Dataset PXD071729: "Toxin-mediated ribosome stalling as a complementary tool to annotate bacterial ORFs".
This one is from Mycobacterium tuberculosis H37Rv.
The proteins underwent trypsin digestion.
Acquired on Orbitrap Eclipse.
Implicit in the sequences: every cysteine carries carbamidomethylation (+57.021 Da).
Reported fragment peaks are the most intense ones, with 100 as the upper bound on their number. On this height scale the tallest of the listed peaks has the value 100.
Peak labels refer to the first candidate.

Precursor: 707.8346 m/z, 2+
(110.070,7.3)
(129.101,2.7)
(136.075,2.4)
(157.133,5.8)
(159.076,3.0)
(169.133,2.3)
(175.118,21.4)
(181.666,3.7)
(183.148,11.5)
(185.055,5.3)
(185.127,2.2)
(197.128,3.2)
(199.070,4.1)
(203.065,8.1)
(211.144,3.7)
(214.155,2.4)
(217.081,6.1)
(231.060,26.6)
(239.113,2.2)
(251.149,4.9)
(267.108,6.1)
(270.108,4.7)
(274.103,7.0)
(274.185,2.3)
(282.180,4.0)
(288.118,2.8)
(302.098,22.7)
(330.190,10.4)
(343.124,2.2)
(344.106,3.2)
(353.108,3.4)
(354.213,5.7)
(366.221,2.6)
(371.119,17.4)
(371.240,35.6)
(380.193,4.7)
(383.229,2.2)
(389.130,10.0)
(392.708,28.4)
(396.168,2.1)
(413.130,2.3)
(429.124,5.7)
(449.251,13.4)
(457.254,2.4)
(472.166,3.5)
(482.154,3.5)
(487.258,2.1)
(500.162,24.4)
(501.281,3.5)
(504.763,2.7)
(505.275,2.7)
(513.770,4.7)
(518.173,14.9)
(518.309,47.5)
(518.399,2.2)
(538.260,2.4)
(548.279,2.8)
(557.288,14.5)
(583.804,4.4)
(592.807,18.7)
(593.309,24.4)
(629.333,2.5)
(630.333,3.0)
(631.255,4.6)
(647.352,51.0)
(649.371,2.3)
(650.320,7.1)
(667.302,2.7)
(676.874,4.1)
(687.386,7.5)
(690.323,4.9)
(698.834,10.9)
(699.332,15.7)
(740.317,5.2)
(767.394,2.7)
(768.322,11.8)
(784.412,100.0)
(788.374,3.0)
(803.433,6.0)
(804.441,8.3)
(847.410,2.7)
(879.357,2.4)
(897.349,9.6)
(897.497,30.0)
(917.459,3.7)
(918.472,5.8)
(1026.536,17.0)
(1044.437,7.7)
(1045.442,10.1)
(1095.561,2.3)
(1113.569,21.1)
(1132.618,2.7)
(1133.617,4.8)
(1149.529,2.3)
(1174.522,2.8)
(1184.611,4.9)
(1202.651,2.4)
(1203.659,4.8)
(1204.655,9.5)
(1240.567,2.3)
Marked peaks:
y1 +R 175.12
y2 +V 274.19
y3 +P 371.24
y4 +F 518.31
y5 +E 647.35
y6 +H 784.41
y6++ 392.71
y7 +I 897.50
y7++ 449.25
y8 +E 1026.54
y8++ 513.77
y9 +S 1113.57
y9++ 557.29
y10 +A 1184.61
y10++ 592.81
y11++ +D 650.32
b2 +DD 231.06
b3 +A 302.10
b4 +S 389.13
b5 +E 518.17
b6 +I 631.26
b7 +H 768.32
y3-NH3 354.21
y4-NH3 501.28
y8-H2O++ 504.76
y9-H2O 1095.56
y9-H2O++ 548.28
y10-H2O++ 583.80
b4-H2O 371.12
b5-H2O 500.16
a2 203.07
a3 274.10
a7 740.32
prec-H2O++ 698.83
internal AS 159.08
internal PV-CO 169.13
internal PV 197.13
internal SE-H2O 199.07
internal SE 217.08
internal HE-CO 239.11
internal IH 251.15
internal HE 267.11
internal ASE-H2O 270.11
internal ASE 288.12
internal EIH 380.19
Imm-H 110.07
y10++ M+1 593.31
prec-H2O++ M+1 699.33
Match: DDASEIHEFPVR
Est. probability: 99%
Formula: C61H91N17O22; Matched intensity: 76%; Backbone bonds with an ion: 11 of 11; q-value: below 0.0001; Order not shown by the fragments: none